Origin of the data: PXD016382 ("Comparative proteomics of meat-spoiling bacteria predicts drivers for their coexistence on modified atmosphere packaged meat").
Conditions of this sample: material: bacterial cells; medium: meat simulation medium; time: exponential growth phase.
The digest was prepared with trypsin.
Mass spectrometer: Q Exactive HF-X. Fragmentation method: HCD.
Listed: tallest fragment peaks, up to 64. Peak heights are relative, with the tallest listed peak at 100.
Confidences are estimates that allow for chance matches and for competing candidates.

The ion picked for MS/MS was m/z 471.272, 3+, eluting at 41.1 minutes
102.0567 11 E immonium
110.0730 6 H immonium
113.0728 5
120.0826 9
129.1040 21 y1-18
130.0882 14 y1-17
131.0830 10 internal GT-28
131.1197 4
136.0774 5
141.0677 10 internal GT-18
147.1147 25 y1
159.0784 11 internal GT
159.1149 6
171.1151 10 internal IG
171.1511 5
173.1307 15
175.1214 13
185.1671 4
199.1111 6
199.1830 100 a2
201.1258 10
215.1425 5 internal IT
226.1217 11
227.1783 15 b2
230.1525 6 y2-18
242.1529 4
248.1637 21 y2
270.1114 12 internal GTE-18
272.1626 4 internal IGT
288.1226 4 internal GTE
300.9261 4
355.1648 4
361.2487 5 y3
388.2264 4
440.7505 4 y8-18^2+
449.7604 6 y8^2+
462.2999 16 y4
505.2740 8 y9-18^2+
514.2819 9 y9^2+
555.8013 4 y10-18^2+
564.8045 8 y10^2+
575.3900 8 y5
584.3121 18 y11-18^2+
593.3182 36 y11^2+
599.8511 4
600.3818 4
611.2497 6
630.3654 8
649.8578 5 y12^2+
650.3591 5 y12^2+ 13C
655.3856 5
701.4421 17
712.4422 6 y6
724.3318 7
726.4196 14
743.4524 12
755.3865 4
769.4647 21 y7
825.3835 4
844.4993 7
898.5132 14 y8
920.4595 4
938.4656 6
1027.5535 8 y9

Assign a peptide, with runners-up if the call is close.
LIGTEEGHITLTK
Assignment confidence: 99%

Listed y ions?
y1, y2, y3, y4, y5, y6, y7, y8, y9, y10, y11 and y12.